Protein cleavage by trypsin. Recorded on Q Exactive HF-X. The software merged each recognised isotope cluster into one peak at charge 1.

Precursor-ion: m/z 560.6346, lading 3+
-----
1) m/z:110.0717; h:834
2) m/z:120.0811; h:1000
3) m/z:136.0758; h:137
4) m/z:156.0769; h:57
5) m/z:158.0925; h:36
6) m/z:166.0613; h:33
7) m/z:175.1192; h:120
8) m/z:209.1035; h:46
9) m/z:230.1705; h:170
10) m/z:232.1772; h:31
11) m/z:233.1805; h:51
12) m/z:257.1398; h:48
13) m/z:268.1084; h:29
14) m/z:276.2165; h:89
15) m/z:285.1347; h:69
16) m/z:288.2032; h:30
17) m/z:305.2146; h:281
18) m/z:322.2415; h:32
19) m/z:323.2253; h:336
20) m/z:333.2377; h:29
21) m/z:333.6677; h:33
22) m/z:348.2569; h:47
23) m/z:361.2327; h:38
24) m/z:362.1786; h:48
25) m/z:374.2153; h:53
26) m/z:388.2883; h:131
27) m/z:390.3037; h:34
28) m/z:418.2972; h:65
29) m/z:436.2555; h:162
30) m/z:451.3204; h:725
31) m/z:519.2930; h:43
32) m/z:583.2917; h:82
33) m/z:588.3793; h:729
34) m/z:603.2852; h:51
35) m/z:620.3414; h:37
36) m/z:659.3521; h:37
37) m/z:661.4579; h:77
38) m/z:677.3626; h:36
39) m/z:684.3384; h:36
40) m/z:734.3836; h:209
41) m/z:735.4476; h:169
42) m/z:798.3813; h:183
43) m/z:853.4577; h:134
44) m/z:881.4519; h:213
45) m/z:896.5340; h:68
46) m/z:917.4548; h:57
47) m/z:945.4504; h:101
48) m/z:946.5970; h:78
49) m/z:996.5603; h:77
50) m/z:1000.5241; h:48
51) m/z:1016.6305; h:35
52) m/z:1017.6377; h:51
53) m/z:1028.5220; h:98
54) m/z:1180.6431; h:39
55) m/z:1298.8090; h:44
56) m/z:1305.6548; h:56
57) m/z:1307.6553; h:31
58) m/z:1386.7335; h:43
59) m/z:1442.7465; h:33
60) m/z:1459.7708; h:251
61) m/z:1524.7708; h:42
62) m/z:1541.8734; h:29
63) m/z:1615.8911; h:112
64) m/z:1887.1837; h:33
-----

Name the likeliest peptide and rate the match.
{"[TMTpro]-MM[Oxidation]TGGFFHK[TMTpro]": "almost certain"}

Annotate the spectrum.
110.0717 (Imm-H), 120.0811 (Imm-F), 257.1398 (int(FH-CO)), 285.1347 (int(FH)), 305.2146 (intact tag), 436.2555 (b1), 451.3204 (y1), 519.2930 (b2-CH4SO), 583.2917 (b2), 588.3793 (y2), 620.3414 (b3-CH4SO), 677.3626 (b4-CH4SO), 684.3384 (b3), 734.3836 (b5-CH4SO), 735.4476 (y3), 798.3813 (b5), 881.4519 (b6-CH4SO), 917.4548 (a6), 945.4504 (b6), 996.5603 (y6), 1028.5220 (b7-CH4SO), 1180.6431 (y8-CH4SO)

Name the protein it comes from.
4-aminobutyrate aminotransferase, mitochondrial (ABAT, A0A9F2R4H2), residues 363 to 371.